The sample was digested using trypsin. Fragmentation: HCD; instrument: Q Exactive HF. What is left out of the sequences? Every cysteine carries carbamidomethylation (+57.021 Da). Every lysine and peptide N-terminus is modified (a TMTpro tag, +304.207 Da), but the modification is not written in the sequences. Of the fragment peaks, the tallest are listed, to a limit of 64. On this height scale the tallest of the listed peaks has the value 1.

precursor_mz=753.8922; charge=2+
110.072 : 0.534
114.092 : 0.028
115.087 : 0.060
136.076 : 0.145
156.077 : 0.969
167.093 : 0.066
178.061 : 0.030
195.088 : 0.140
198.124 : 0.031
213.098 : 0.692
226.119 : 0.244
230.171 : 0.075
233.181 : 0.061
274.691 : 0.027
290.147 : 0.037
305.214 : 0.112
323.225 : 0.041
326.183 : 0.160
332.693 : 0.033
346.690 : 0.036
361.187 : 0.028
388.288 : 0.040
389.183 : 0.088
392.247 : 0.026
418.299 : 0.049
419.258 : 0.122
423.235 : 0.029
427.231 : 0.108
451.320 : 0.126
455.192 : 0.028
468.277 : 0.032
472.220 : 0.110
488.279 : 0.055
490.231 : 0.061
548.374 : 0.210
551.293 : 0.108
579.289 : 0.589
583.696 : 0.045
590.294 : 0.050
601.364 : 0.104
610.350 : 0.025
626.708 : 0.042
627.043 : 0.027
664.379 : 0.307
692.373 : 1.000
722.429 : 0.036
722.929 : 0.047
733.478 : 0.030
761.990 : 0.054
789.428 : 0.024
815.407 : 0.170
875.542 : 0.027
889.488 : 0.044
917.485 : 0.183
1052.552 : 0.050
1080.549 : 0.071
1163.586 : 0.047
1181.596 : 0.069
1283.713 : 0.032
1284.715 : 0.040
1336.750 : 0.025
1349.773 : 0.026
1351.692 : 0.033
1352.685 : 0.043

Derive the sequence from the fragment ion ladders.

The neutral mass of the precursor (m/z 753.8922, 2+) is 1505.770 Da.

Starting from water plus a proton (19.018), the y series reads from the C-terminus:
y1 156.077: +137.059 = H
y2 213.098: +57.021 = G
y3 326.183: +113.085 = L/I
y4 427.231: +101.048 = T
y5 590.294: +163.063 = Y
y7 815.407: +225.113 = perhaps P + Q (order unknown)
What remains between the final y ion and the whole peptide (MH+)? 691.37 = a stretch of undetermined residues

From a start of one proton (1.007), the b ions read from the N-terminal end:
b1 419.258: +418.251 = N with the terminal +304.21
b2 579.289: +160.031 = C(+57.02)
b3 692.373: +113.084 = L/I
b4 789.428: +97.055 = P
b5 917.485: +128.057 = Q
b6 1080.549: +163.064 = Y
b7 1181.596: +101.047 = T
b9 1351.692: +170.096 = perhaps A + V, or G + L/I (order unknown)
MH+ - H2O - last b ion: 137.07 = H

The peptide that matches is NCIPQYTLGH, with a calculated mass of 1505.762 Da. Telling L from I takes more than these masses.

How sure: 99%
What each peak is: [(156.077, "y1"), (213.098, "y2"), (326.183, "y3"), (427.231, "y4"), (590.294, "y5"), (815.407, "y7"), (419.258, "b1"), (579.289, "b2"), (692.373, "b3"), (789.428, "b4"), (917.485, "b5"), (1080.549, "b6"), (1181.596, "b7"), (1351.692, "b9"), (195.088, "y2-18"), (1163.586, "b7-18"), (551.293, "a2"), (664.379, "a3"), (889.488, "a5"), (1052.552, "a6"), (198.124, "internal PQ-28"), (226.119, "internal PQ"), (389.183, "internal PQY"), (490.231, "internal PQYT"), (110.072, "immonium H"), (136.076, "immonium Y"), (305.214, "intact tag"), (1352.685, "b9 13C")]